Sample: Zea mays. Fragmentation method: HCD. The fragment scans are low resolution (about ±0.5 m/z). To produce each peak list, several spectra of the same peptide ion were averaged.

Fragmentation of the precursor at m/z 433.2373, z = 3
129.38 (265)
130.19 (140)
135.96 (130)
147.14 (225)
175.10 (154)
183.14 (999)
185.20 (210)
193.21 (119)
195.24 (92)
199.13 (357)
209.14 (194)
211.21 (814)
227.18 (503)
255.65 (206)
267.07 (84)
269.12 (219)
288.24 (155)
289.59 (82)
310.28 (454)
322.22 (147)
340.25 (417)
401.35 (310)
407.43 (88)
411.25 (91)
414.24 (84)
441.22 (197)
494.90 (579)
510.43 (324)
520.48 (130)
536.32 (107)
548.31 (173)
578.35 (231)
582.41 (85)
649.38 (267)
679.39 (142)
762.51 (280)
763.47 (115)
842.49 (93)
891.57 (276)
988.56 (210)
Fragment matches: y1+ = 147.14, y3+ = 441.22, y4+ = 578.35, y5+ = 649.38, y6+ = 762.51, y7+ = 891.57, y10+++ = 401.35, b2+ = 211.21, b4+ = 407.43, b5+ = 536.32, b5++ = 269.12, b2-H2O+ = 193.21, a2+ = 183.14, y2+ or b3+ = 310.28, y8++ or b9++ = 494.90, y8+ or b9+ = 988.56, y6+ M+1 = 763.47
Leading candidate: PLVPEIAHMYK
Confidence: 0.99
Other candidates: none
Calculated mass: 1296.6900 Da
Share of listed intensity explained: 56%
Residues whose order the peaks leave open: V3-P4, M9-Y10